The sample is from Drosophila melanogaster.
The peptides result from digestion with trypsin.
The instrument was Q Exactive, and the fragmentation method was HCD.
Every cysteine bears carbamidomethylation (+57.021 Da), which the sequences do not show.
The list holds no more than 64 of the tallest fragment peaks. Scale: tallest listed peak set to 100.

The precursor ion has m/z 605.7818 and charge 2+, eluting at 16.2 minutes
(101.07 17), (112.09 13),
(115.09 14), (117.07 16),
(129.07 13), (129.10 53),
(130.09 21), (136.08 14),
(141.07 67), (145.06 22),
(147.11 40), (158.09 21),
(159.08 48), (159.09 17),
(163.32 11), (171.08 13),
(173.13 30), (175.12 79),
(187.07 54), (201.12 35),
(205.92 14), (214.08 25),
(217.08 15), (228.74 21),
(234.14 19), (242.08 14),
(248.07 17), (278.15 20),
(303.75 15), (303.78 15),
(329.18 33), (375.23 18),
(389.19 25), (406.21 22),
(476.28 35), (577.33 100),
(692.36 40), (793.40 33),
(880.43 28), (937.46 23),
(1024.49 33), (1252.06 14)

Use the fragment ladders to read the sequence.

With a charge of 2+, the precursor at m/z 605.7818 amounts to 1209.549 Da as a neutral molecule.

Start at 19.018 (water plus a proton) and follow the y series from the C-terminus:
y1 175.12: +156.10 = R
y3 375.23: +200.11 = a gap consistent with L/I + S, or T + V
y4 476.28: +101.05 = T
y5 577.33: +101.05 = T
y6 692.36: +115.03 = D
y7 793.40: +101.04 = T
y8 880.43: +87.03 = S
y9 937.46: +57.03 = G
y10 1024.49: +87.03 = S
Remainder from the last y ion to MH+: 186.07 = a gap consistent with W, or A + D, or E + G

Result: <gap 186.07>SGSTDTT<gap 200.11>R, incomplete where a mass is shown.

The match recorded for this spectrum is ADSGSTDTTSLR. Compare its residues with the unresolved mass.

186.07: AD, 186.064 by calculation
200.11: SL, 200.116 by calculation
Whole peptide: calculated 1209.547 Da, measured 1209.549.

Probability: 99%
Marked peaks: 112.09 [R-NH3 immonium] | 117.07 [internal SG-CO] | 145.06 [internal SG] | 158.09 [y1-NH3] | 159.08 [a2] | 173.13 [internal SL-CO] | 175.12 [y1] | 187.07 [b2] | 201.12 [internal SL] | 217.08 [internal TD] | 375.23 [y3] | 476.28 [y4] | 577.33 [y5] | 692.36 [y6] | 793.40 [y7] | 880.43 [y8] | 937.46 [y9] | 1024.49 [y10]